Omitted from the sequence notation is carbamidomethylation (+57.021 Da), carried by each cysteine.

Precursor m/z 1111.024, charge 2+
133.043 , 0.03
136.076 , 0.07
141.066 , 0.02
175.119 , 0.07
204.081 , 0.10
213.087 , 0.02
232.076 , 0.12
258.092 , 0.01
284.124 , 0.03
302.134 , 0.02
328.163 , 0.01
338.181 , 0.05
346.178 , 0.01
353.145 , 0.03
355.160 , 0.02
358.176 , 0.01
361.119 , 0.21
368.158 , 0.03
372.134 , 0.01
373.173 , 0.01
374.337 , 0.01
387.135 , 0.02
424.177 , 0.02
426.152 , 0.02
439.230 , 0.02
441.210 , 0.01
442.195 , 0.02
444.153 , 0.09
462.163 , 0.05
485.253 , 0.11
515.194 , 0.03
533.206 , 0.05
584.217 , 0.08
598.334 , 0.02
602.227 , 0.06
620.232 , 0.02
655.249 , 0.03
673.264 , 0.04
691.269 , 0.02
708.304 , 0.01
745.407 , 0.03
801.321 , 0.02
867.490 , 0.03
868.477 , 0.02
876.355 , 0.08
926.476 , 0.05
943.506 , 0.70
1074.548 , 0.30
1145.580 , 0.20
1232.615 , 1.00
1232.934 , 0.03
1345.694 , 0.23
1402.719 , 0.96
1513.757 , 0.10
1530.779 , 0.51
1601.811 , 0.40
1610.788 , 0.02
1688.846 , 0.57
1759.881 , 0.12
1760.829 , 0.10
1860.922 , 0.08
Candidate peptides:
1. CAETASAQGISAMPTFIFYR	very strong, 99%
Modifications: only the fixed ones
Calculated mass: 2220.0344 Da
Matched intensity: 92%
Cleavages seen: 17 of 19
Taxon: Trichoplusia ni
Measured neutral mass: 2220.033 Da
Stretches of unproven order: C1-A2, P14-T15
Fragment assignments:
| m/z | ion |
|---|---|
| 1232.615 | y10 |
| 1402.719 | y12 |
| 943.506 | y7 |
| 1688.846 | y15 |
| 1530.779 | y13 |
| 1601.811 | y14 |
| 1074.548 | y8 |
| 1345.694 | y11 |
| 361.119 | b3 |
| 1145.580 | y9 |
| 1759.881 | y16 |
| 232.076 | b2 |
| 485.253 | y3 |
| 1513.757 | y13-NH3 |
| 204.081 | a2 |
| 444.153 | b4-H2O |
| 1860.922 | y17 |
| 876.355 | b9 |
| 175.119 | y1 |
| 136.076 | imm. Y |
| 602.227 | b6-H2O |
| 338.181 | y2 |
| 533.206 | b5 |
| 926.476 | y7-NH3 |
| 462.163 | b4 |
| 673.264 | b7-H2O |
| 133.043 | a1 |
| 745.407 | y5 |
| 284.124 | internal AET-H2O |
| 515.194 | b5-H2O |
| 691.269 | b7 |
| 620.232 | b6 |
| 598.334 | y4 |
| 302.134 | internal AET |
| 801.321 | b8-H2O |
| 328.163 | internal PTF-H2O |
| 346.178 | internal PTF |
| 373.173 | internal AETA |

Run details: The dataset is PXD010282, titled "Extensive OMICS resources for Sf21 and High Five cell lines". The study covers Spodoptera frugiperda and Trichoplusia ni. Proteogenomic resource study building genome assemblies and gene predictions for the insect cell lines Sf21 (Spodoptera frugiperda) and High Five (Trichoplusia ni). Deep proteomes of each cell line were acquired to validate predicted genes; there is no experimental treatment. Sample details: strain: High Five; material: cells; extract: tryptic peptides, high pH reversed-phase prefractionated; method: MaxQuant Andromeda peak list, HCD FTMS. Protein digestion was performed with trypsin. Multiply charged fragments may be listed at their singly charged m/z, since the data were charge-deconvoluted.